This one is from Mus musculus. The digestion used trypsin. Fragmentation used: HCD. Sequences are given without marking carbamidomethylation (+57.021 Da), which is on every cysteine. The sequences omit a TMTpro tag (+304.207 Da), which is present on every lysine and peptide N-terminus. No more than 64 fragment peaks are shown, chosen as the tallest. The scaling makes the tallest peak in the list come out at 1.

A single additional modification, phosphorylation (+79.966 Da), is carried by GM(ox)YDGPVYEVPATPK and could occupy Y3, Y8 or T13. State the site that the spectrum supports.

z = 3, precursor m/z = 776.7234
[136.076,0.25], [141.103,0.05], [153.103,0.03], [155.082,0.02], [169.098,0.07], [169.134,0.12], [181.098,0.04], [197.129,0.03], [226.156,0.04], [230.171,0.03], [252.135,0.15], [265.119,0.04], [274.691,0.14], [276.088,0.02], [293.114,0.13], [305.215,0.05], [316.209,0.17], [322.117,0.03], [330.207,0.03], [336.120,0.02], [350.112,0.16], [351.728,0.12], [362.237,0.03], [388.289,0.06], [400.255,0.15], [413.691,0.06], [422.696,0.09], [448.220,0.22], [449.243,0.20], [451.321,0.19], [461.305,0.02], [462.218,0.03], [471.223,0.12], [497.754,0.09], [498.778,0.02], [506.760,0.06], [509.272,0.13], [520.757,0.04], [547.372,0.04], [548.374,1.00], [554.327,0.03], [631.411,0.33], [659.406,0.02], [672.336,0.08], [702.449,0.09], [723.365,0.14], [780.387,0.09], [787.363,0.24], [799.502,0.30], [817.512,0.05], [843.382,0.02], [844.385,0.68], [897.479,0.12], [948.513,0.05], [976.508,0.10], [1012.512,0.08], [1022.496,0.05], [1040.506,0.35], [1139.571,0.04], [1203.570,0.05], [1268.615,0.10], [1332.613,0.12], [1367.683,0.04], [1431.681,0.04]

The residue carrying it is T13: GM(ox)YDGPVYEVPAT(ph)PK. The signal assigned to y5++ at 449.243, y5 at 897.479 and b9 at 1332.613 is compatible with T13 and not with Y8. Localization to T13 is in line with b4 at 787.363, b5 at 844.385 and b7 at 1040.506; localization to Y3 is not.

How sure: confident
Assigned peaks: imm Y 136.076, internal PA-CO 141.103, internal GP 155.082, internal PA 169.098, internal PV-CO 169.134, internal PV 197.129, internal YE-CO 265.119, y2++ 274.691, internal YE 293.114, tag ion 305.215, y3-H3PO4++ 316.209, internal YDG 336.120, internal PAT(ph) 350.112, y4-H3PO4++ 351.728, b1 362.237, y5-H3PO4++ 400.255, y5++ 449.243, y1 451.321, y6++ 498.778, b2 509.272, y2 548.374, y3-H3PO4 631.411, b3 672.336, y4-H3PO4 702.449, b4-CH4SO 723.365, b5-CH4SO 780.387, b4 787.363, y5-H3PO4 799.502, b5 844.385, y5 897.479, b7-CH4SO 976.508, a7 1012.512, b7-H2O 1022.496, b7 1040.506, b8-CH4SO 1139.571, b8 1203.570, b9-CH4SO 1268.615, b9 1332.613, b10-CH4SO 1367.683, b10 1431.681